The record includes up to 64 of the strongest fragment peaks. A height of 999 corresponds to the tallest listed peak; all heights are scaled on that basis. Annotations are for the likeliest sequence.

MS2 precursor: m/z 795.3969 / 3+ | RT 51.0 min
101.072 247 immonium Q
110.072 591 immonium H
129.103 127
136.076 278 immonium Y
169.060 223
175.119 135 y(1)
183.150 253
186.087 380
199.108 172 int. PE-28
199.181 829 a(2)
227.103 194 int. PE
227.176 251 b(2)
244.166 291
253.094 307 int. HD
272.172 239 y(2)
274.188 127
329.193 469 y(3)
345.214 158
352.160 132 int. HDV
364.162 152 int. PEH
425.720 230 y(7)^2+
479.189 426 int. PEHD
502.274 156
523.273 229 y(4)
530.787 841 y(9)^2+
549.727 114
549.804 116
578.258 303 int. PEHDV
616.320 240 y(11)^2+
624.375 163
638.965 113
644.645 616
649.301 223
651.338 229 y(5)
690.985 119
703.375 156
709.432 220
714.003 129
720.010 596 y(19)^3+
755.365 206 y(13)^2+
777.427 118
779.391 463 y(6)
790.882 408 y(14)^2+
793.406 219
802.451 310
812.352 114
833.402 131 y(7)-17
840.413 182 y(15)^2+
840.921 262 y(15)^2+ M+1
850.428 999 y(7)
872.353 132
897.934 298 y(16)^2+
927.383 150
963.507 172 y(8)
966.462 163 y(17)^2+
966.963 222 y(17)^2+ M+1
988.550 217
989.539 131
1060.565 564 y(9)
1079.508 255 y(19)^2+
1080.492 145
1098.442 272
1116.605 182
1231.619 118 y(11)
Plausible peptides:
* LLPEHDVAYDGNPLAQQH[Carbamidomethyl]GPR, highly likely, 90%
Modifications: carbamidomethylation on H18 | Theoretical neutral mass: 2383.1669 Da | Share of listed intensity explained: 67% | Cleavages seen: 16 of 20 | Neutral mass: 2383.169 Da

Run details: The digesting enzyme was trypsin. MS2 spectra: HCD, acquired on Q Exactive HF.